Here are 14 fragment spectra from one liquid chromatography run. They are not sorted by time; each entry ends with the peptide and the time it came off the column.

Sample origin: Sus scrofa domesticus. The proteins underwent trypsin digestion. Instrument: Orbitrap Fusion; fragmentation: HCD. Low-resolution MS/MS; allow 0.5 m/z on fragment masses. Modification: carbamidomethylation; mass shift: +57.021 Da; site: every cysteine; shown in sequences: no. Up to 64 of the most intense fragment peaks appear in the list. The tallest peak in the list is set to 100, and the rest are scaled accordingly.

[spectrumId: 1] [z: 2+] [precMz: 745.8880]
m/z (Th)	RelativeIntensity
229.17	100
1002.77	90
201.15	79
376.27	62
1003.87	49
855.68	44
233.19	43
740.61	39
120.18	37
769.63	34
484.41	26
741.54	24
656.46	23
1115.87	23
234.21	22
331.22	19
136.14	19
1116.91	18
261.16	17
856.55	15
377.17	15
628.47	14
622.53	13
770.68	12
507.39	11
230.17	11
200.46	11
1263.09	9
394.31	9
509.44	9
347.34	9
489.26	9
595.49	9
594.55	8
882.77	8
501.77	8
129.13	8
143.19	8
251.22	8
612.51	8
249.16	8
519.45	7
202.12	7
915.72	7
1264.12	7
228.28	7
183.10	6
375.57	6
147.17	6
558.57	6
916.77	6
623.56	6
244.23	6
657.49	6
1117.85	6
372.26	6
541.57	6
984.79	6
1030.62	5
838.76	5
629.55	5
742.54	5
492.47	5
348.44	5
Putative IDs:
  DIFIFDGAQHISK | very high, 99%
Fragment ions:
120.18,F immonium
129.13,y(1)-H2O
147.17,y(1)
201.15,a(2)
229.17,b(2)
347.34,y(3)
376.27,b(3)
377.17,b(3) isotope
484.41,y(4)
489.26,b(4)
501.77,y(9)++
558.57,y(10)++
594.55,y(5)-H2O
595.49,y(5)-NH3
612.51,y(5)
740.61,y(7)
741.54,y(7) isotope
855.68,y(8)
856.55,y(8) isotope
984.79,y(9)-H2O
1002.77,y(9)
1003.87,y(9) isotope
1115.87,y(10)
1116.91,y(10) isotope
RT (min): 54.5

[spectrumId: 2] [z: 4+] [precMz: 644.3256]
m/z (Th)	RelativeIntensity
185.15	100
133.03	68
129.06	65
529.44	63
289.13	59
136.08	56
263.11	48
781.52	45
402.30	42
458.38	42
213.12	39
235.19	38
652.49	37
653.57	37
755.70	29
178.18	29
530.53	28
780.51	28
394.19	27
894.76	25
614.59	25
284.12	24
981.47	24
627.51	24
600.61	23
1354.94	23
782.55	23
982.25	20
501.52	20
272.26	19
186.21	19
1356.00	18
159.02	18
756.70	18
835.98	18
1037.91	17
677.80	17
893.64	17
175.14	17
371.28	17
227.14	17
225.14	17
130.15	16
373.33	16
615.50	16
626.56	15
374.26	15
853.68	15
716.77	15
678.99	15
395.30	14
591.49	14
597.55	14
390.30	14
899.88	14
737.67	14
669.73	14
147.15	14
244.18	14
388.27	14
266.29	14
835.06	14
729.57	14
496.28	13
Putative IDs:
  LVCQLYEGEKPDVCQILASSHK | very high, 99%
Fragment ions:
136.08,Y immonium
147.15,y(1)
185.15,a(2)
213.12,b(2)
266.29,y(2)-H2O
284.12,y(2)
371.28,y(3)
373.33,b(3)
458.38,y(4)
501.52,b(4)
529.44,y(5)
530.53,y(5) isotope
614.59,b(5)
677.80,y(12)++
755.70,y(7)
756.70,y(7) isotope
835.06,y(15)++
899.88,y(16)++
981.47,y(17)++
1037.91,y(18)++
1354.94,y(12)
1356.00,y(12) isotope
RT (min): 47.8

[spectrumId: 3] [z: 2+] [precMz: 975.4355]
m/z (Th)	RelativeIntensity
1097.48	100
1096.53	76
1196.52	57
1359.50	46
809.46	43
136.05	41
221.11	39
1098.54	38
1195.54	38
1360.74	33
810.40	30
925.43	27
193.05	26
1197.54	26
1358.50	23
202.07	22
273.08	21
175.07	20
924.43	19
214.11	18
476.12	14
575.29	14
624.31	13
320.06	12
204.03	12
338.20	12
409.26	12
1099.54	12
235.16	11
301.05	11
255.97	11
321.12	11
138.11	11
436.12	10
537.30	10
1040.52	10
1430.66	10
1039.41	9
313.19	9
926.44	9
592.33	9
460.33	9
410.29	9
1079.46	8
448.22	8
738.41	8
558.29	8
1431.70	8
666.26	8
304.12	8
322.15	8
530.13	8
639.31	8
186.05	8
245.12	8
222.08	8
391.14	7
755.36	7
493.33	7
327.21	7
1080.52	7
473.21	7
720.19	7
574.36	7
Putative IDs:
  GYVNSAYVGDDGQSQAYR | very high, 99%
Fragment ions:
136.05,Y immonium
175.07,y(1)
193.05,a(2)
221.11,b(2)
320.06,b(3)
338.20,y(2)
391.14,y(3)-H2O
409.26,y(3)
493.33,a(5)
537.30,y(4)
574.36,b(6)-H2O
575.29,b(6)-NH3
592.33,b(6)
624.31,y(5)
738.41,b(7)-NH3
755.36,b(7)
809.46,y(7)
924.43,y(8)
1039.41,y(9)
1079.46,y(10)-NH3
1080.52,y(10)-NH3 isotope
1096.53,y(10)
1195.54,y(11)
1358.50,y(12)
RT (min): 26.5

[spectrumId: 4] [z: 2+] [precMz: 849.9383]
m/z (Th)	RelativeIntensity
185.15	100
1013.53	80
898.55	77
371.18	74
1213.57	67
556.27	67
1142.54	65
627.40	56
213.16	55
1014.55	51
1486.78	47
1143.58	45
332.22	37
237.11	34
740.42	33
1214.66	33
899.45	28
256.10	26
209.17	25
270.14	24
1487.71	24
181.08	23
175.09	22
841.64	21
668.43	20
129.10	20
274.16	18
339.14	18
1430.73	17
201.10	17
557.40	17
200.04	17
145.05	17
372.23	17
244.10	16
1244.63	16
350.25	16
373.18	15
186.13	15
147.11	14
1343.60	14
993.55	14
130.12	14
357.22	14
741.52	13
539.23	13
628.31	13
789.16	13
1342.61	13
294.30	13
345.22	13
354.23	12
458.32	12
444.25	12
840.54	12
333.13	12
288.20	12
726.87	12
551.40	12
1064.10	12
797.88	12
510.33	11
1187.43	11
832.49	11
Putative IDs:
  LVGSEAEDGTLAGQPVR | very high, 99%
Fragment ions:
175.09,y(1)
185.15,a(2)
213.16,b(2)
256.10,y(2)-H2O
270.14,b(3)
274.16,y(2)
339.14,b(4)-H2O
354.23,y(3)-NH3
357.22,b(4)
371.18,y(3)
372.23,y(3) isotope
458.32,a(5)
539.23,b(6)-H2O
556.27,y(5)
627.40,y(6)
628.31,y(6) isotope
668.43,b(7)-H2O
740.42,y(7)
741.52,y(7) isotope
898.55,y(9)
899.45,y(9) isotope
1013.53,y(10)
1014.55,y(10) isotope
1142.54,y(11)
1213.57,y(12)
1214.66,y(12) isotope
1342.61,y(13)
1486.78,y(15)
1487.71,y(15) isotope
RT (min): 28.5

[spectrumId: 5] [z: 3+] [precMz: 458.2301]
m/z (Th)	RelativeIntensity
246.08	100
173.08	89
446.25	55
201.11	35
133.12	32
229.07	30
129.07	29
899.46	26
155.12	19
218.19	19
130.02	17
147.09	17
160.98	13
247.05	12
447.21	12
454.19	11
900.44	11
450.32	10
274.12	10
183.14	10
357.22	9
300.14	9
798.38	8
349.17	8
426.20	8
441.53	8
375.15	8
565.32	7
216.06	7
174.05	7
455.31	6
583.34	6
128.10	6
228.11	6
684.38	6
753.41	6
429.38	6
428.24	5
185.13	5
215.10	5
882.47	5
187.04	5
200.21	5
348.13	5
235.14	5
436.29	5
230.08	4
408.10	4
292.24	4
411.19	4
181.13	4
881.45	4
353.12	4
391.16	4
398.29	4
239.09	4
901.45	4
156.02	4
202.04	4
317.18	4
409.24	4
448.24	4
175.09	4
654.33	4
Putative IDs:
  CLTVTNTHPMAK | very high, 99%
Fragment ions:
129.07,y(1)-H2O
133.12,a(1)
147.09,y(1)
201.11,y(2)-NH3
218.19,y(2)
229.07,y(6)+++
246.08,a(2)
274.12,b(2)
349.17,y(3)
357.22,b(3)-H2O
375.15,b(3)
428.24,y(4)-H2O
446.25,y(4)
447.21,y(4) isotope
450.32,y(8)++
565.32,y(5)-H2O
583.34,y(5)
684.38,y(6)
798.38,y(7)
881.45,y(8)-H2O
899.46,y(8)
900.44,y(8) isotope
RT (min): 16.4

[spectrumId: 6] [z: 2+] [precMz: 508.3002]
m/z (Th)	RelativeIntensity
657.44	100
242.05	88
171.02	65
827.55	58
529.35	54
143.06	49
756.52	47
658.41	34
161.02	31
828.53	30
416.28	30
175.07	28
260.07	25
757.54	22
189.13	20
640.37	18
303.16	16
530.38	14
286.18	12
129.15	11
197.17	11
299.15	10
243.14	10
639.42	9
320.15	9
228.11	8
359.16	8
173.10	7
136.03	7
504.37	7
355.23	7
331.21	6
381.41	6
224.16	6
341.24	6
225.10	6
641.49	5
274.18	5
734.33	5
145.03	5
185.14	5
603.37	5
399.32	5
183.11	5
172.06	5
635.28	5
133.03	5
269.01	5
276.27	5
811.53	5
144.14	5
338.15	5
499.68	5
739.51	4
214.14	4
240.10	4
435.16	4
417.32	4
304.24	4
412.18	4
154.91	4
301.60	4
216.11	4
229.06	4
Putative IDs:
  STAVQLLQR | very high, 99%
Fragment ions:
161.02,a(2)
171.02,b(2)-H2O
175.07,y(1)
189.13,b(2)
242.05,b(3)-H2O
260.07,b(3)
286.18,y(2)-NH3
303.16,y(2)
331.21,a(4)
341.24,b(4)-H2O
359.16,b(4)
399.32,y(3)-NH3
416.28,y(3)
417.32,y(3) isotope
529.35,y(4)
530.38,y(4) isotope
639.42,y(5)-H2O
640.37,y(5)-NH3
641.49,y(5)-NH3 isotope
657.44,y(5)
658.41,y(5) isotope
739.51,y(6)-NH3
756.52,y(6)
757.54,y(6) isotope
827.55,y(7)
828.53,y(7) isotope
RT (min): 29.3

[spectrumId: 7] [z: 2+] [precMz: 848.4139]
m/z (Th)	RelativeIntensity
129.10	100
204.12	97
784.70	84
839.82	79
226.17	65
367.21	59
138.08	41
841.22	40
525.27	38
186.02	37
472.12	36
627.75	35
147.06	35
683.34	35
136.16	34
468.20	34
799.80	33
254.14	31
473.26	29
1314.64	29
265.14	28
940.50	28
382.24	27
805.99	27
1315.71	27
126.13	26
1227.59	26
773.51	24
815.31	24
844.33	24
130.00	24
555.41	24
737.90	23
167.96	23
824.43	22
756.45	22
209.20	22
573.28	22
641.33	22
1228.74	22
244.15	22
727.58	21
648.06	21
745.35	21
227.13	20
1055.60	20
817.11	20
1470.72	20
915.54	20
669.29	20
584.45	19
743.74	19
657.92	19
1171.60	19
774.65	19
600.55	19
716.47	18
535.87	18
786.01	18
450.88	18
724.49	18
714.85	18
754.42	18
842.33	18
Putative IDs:
  KPGVSGDDVSAGTGTYGK | very high, 99%
Fragment ions:
129.10,y(1)-H2O
136.16,Y immonium
147.06,y(1)
204.12,y(2)
209.20,b(2)-NH3
226.17,b(2)
265.14,b(3)-H2O
367.21,y(3)
382.24,b(4)
468.20,y(4)
525.27,y(5)
535.87,b(12)++
641.33,b(7)
657.92,y(14)++
683.34,y(7)
754.42,y(8)
756.45,b(8)
784.70,y(17)++
824.43,y(9)-NH3
839.82,prec-H2O++
841.22,y(9)
842.33,y(9) isotope
940.50,y(10)
1055.60,y(11)
1171.60,b(13)
1227.59,y(13)
1228.74,y(13) isotope
1314.64,y(14)
1315.71,y(14) isotope
1470.72,y(16)
RT (min): 13.7

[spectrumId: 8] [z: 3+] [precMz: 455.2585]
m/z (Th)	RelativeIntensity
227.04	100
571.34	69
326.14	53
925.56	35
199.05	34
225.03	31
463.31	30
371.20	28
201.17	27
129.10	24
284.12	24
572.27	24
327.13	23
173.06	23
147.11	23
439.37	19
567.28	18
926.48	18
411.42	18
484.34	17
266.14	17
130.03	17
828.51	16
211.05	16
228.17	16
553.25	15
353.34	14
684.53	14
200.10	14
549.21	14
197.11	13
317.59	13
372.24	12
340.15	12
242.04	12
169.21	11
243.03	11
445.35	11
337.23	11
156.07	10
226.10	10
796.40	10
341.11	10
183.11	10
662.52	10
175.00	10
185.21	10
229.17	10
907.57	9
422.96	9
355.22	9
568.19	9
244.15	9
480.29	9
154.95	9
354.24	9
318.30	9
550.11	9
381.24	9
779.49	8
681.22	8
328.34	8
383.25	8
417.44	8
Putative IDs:
  IPEVPGSLSLSHK | very high, 99%
Fragment ions:
129.10,y(1)-H2O
147.11,y(1)
266.14,y(2)-H2O
284.12,y(2)
340.15,b(3)
371.20,y(3)
417.44,y(12)+++
439.37,b(4)
463.31,y(9)++
484.34,y(4)
571.34,y(5)
572.27,y(5) isotope
828.51,y(8)
925.56,y(9)
926.48,y(9) isotope
RT (min): 37.0

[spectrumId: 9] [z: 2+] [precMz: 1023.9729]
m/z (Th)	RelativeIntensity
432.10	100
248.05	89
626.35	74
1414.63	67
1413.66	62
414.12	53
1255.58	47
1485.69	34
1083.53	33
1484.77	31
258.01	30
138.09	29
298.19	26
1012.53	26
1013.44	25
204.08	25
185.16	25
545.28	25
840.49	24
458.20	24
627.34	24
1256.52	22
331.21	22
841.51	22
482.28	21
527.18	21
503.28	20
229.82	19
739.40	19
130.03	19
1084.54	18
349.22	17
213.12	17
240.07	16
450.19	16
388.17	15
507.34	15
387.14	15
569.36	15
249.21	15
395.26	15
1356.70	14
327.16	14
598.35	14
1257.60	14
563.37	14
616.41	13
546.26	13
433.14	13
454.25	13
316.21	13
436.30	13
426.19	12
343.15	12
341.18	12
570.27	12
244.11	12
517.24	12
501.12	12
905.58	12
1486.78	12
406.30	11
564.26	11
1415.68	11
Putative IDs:
  SCTTLAGTGDAGDTIGSSFTK | very high, 99%
Fragment ions:
130.03,y(1)-NH3
248.05,b(2)
331.21,b(3)-H2O
349.22,b(3)
395.26,y(3)
432.10,b(4)-H2O
433.14,b(4)-H2O isotope
450.19,b(4)
482.28,y(4)
545.28,b(5)-H2O
563.37,b(5)
569.36,y(5)
626.35,y(6)
627.34,y(6) isotope
739.40,y(7)
840.49,y(8)
1012.53,y(10)
1083.53,y(11)
1084.54,y(11) isotope
1255.58,y(13)
1256.52,y(13) isotope
1356.70,y(14)
1413.66,y(15)
1414.63,y(15) isotope
1484.77,y(16)
1485.69,y(16) isotope
RT (min): 38.4

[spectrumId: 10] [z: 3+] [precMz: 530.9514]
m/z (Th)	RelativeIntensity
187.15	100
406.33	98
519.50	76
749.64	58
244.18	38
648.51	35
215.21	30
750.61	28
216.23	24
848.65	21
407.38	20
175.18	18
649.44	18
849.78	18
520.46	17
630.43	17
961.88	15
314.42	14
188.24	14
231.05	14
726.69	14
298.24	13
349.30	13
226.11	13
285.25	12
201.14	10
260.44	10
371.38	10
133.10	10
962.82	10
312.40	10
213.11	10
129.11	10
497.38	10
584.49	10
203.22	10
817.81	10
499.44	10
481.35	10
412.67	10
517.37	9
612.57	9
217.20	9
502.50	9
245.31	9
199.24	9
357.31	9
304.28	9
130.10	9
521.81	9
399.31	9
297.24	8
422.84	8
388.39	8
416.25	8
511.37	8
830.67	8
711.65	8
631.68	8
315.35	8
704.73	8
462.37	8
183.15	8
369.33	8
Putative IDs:
  DVTNSLLVTELGSSR | very high, 99%
Fragment ions:
175.18,y(1)
187.15,a(2)
215.21,b(2)
260.44,y(5)++
298.24,b(3)-H2O
349.30,y(3)
406.33,y(4)
407.38,y(4) isotope
481.35,y(9)++
499.44,b(5)-H2O
517.37,b(5)
519.50,y(5)
520.46,y(5) isotope
630.43,b(6) or y(6)-H2O
648.51,y(6)
649.44,y(6) isotope
749.64,y(7)
750.61,y(7) isotope
848.65,y(8)
RT (min): 57.6

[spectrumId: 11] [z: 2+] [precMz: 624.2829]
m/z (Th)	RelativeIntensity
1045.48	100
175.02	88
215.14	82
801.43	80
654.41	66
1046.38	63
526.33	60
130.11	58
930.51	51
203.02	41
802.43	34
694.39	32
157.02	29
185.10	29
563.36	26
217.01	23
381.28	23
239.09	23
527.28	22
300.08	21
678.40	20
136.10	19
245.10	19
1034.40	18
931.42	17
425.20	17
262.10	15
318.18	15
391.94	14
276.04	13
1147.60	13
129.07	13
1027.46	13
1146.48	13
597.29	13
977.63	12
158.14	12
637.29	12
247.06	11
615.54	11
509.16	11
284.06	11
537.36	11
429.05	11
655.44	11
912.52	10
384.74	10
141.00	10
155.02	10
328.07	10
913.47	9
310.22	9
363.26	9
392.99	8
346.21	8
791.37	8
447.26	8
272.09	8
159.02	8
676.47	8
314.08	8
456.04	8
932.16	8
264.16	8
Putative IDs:
  TTDEFQTYSR | very high, 99%
Fragment ions:
136.10,Y immonium
175.02,y(1) or a(2)
185.10,b(2)-H2O
203.02,b(2)
262.10,y(2)
300.08,b(3)-H2O
318.18,b(3)
425.20,y(3)
447.26,b(4)
526.33,y(4)
527.28,y(4) isotope
615.54,prec-H2O++
637.29,y(5)-NH3
654.41,y(5)
655.44,y(5) isotope
801.43,y(6)
802.43,y(6) isotope
930.51,y(7)
931.42,y(7) isotope
1027.46,y(8)-H2O
1045.48,y(8)
1046.38,y(8) isotope
1146.48,y(9)
RT (min): 18.9

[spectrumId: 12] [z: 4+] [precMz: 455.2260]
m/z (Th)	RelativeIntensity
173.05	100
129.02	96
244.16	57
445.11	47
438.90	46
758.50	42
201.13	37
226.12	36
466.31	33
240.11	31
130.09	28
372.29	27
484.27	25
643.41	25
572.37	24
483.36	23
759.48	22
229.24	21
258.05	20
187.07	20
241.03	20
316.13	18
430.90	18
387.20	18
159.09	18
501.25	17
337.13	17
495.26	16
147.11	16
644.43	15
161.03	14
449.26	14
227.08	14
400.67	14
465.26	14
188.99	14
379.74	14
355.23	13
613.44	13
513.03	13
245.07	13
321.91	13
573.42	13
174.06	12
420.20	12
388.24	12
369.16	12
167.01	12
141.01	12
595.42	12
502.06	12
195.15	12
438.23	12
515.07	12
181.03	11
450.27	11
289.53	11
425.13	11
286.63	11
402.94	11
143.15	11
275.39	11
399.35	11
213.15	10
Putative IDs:
  ENKEEETSIDAAEKPK | very high, 99%
Fragment ions:
147.11,y(1)
226.12,b(2)-H2O or y(2)-H2O
244.16,y(2) or b(2)
355.23,b(3)-NH3 or y(3)-NH3
372.29,y(3)
430.90,b(7)++
484.27,b(4)-NH3 or y(4)-NH3
501.25,b(4) or y(4)
572.37,y(5)
643.41,y(6)
758.50,y(7)
759.48,y(7) isotope
RT (min): 10.5

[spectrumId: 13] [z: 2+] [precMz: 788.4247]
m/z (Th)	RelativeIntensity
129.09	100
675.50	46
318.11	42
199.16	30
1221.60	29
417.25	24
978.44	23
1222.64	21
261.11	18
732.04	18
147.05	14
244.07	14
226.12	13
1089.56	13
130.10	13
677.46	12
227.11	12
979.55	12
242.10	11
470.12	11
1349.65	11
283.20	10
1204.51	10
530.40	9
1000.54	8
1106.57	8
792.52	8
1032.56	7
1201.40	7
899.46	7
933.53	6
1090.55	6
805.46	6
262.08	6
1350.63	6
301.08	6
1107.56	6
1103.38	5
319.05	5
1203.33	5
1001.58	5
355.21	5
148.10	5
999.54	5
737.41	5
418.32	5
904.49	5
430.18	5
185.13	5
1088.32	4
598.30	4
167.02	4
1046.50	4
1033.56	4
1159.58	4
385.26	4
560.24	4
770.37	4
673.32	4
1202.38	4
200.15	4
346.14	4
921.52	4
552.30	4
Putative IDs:
  ILKDQGEDFLVGNK | very high, 99%
Fragment ions:
129.09,y(1)-H2O
147.05,y(1)
199.16,a(2)
227.11,b(2)
244.07,y(2)-NH3
261.11,y(2)
301.08,y(3)-NH3
318.11,y(3)
355.21,b(3)
417.25,y(4)
418.32,y(4) isotope
470.12,b(4)
530.40,y(5)
598.30,b(5)
675.50,y(12)++
677.46,y(6)
732.04,y(13)++
792.52,y(7)
899.46,b(8)
904.49,y(8)-NH3
921.52,y(8)
978.44,y(9)
979.55,y(9) isotope
1046.50,b(9)
1089.56,y(10)-NH3
1090.55,y(10)-NH3 isotope
1106.57,y(10)
1107.56,y(10) isotope
1159.58,b(10)
1204.51,y(11)-NH3
1221.60,y(11)
1222.64,y(11) isotope
1349.65,y(12)
1350.63,y(12) isotope
RT (min): 32.4

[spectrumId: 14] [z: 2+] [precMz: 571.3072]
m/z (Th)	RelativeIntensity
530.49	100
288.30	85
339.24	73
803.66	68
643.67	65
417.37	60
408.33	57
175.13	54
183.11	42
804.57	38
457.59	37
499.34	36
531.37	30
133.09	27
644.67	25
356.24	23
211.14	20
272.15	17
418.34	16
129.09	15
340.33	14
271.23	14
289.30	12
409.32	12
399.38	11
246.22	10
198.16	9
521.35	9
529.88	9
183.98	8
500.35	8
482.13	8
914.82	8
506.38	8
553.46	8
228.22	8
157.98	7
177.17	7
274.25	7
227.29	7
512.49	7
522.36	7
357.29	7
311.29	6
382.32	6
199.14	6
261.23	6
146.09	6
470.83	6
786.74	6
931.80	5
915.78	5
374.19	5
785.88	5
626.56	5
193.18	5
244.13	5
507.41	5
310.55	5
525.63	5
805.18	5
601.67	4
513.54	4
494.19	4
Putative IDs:
  [-17.0265]-QVQCLLELR | very high, 99%
Fragment ions:
175.13,y(1)
183.11,a(2)
193.18,b(2)-H2O
211.14,b(2)
271.23,y(2)-NH3
288.30,y(2)
311.29,a(3)
339.24,b(3)
399.38,y(3)-H2O
417.37,y(3)
418.34,y(3) isotope
499.34,b(4)
500.35,b(4) isotope
512.49,y(4)-H2O
530.49,y(4)
531.37,y(4) isotope
626.56,y(5)-NH3
643.67,y(5)
644.67,y(5) isotope
803.66,y(6)
804.57,y(6) isotope
RT (min): 67.6